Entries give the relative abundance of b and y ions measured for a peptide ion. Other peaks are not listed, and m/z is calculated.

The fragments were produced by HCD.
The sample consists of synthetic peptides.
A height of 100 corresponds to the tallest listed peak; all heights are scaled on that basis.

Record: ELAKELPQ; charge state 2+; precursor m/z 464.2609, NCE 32
147.076 : 31 [y1]
243.134 : 8 [b2]
244.129 : 100 [y2]
357.213 : 4 [y3]
442.266 : 16 [b4]
571.309 : 6 [b5]
614.351 : 6 [y5]
684.393 : 8 [b6]
685.388 : 17 [y6]

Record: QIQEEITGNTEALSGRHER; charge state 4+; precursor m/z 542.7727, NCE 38
175.119 : 63 [y1]
242.150 : 36 [b2]
304.162 : 4 [y2]
370.208 : 9 [b3]
371.191 : 17 [y6++]
427.733 : 20 [y7++]
441.220 : 18 [y3]
463.252 : 78 [y8++]
527.773 : 43 [y9++]
578.297 : 48 [y10++]
628.294 : 33 [b5]
635.318 : 32 [y11++]
663.829 : 100 [y12++]
714.353 : 97 [y13++]
741.378 : 13 [b6]

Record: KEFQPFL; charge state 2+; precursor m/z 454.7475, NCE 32
132.102 : 33 [y1]
258.145 : 11 [b2]
267.140 : 11 [b4++]
279.170 : 20 [y2]
315.666 : 3 [b5++]
376.223 : 21 [y3]
405.213 : 15 [b3]
533.272 : 100 [b4]
630.325 : 23 [b5]
777.393 : 12 [b6]

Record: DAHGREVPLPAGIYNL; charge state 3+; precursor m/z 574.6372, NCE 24
132.102 : 15 [y1]
246.145 : 19 [y2]
324.130 : 1 [b3]
383.186 : 3 [b7++]
409.208 : 6 [y3]
431.712 : 2 [b8++]
488.254 : 12 [b9++]
536.780 : 3 [b10++]
572.299 : 11 [b11++]
600.810 : 100 [b12++]
657.352 : 88 [b13++]
738.883 : 24 [b14++]
747.404 : 2 [y7]
765.364 : 8 [b7]
795.905 : 22 [b15++]
975.501 : 13 [b9]
1200.612 : 5 [b12]
1313.696 : 1 [b13]

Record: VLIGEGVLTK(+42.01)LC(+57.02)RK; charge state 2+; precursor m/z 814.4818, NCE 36
147.113 : 2 [y1]
213.160 : 76 [b2]
303.214 : 9 [y2]
326.244 : 3 [b3]
383.265 : 5 [b4]
463.245 : 11 [y3]
480.787 : 6 [y7++]
558.832 : 11 [y9++]
569.329 : 7 [b6]
576.329 : 18 [y4]
623.353 : 8 [y10++]
651.864 : 23 [y11++]
708.406 : 23 [y12++]
746.434 : 24 [y5]
764.948 : 4 [y13++]
847.482 : 50 [y6]
960.566 : 71 [y7]
1059.634 : 15 [y8]
1116.656 : 72 [y9]
1245.698 : 21 [y10]
1302.720 : 100 [y11]
1415.804 : 36 [y12]

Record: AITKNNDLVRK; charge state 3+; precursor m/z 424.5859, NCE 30
147.113 : 2 [y1]
185.128 : 17 [b2]
258.187 : 6 [y4++]
286.176 : 1 [b3]
303.214 : 8 [y2]
372.722 : 1 [y6++]
402.282 : 20 [y3]
429.743 : 10 [y7++]
485.272 : 9 [b9++]
493.791 : 22 [y8++]
515.366 : 15 [y4]
528.314 : 6 [b5]
544.315 : 100 [y9++]
600.857 : 9 [y10++]
630.393 : 6 [y5]
744.436 : 11 [y6]
757.384 : 6 [b7]
858.479 : 35 [y7]
986.574 : 2 [y8]

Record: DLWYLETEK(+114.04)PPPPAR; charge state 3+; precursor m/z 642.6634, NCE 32
175.119 : 4 [y1]
220.634 : 2 [y4++]
229.118 : 8 [b2]
269.161 : 7 [y5++]
317.687 : 18 [y6++]
343.209 : 4 [y3]
415.198 : 10 [b3]
438.756 : 4 [y7++]
440.262 : 16 [y4]
537.314 : 30 [y5]
553.801 : 1 [y9++]
578.261 : 5 [b4]
634.367 : 100 [y6]
674.865 : 2 [y11++]
691.345 : 1 [b5]
820.388 : 2 [b6]
876.505 : 7 [y7]
1005.548 : 4 [y8]
1106.595 : 7 [y9]
1235.638 : 5 [y10]
1348.722 : 2 [y11]